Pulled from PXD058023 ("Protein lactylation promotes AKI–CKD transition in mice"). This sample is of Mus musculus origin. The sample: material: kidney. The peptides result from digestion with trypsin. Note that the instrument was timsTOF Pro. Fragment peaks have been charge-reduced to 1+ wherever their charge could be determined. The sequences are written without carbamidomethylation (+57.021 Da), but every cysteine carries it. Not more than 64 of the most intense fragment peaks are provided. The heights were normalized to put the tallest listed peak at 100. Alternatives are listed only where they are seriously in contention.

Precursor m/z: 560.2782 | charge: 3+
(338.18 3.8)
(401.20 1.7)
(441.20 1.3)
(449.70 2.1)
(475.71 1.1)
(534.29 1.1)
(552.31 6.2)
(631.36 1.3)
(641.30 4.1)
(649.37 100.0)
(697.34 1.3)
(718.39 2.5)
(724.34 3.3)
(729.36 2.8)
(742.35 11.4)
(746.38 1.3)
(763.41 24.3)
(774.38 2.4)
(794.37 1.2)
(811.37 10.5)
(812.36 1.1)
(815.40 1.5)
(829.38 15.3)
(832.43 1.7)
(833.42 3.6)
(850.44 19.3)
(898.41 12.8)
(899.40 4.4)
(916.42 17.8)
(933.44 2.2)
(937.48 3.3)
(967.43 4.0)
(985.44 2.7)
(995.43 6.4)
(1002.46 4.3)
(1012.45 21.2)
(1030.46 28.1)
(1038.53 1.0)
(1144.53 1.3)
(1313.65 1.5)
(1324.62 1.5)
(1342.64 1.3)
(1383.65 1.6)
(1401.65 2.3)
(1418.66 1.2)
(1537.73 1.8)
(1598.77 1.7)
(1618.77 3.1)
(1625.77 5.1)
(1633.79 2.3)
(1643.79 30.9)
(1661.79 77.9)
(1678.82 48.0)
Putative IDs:
* FIHDQTSSNPK[hydroxyisobutyryl]YR | fairly confident, 90%
Formula: C74H111N21O24; Matched intensity: 68%; Cleavages seen: 8 of 12; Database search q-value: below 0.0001; Source protein: Tricarboxylate transport protein, mitochondrial (Slc25a1, Q8JZU2); Stretches of unproven order: F1-I2, H3-Q5, Y12-R13
Marked peaks:
338.18 y_2
552.31 y_3
631.36 y_4-H2O
641.30 b_5
649.37 y_4
724.34 b_6-H2O
742.35 b_6
746.38 y_5-NH3
763.41 y_5
811.37 b_7-H2O
812.36 b_7-NH3
829.38 b_7
832.43 y_6-H2O
833.42 y_6-NH3
850.44 y_6
898.41 b_8-H2O
916.42 b_8
937.48 y_7
1002.46 a_9
1012.45 b_9-H2O
1030.46 b_9
1038.53 y_8
1324.62 b_11-NH3
1401.65 y_11-NH3
1418.66 y_11
1678.82 precursor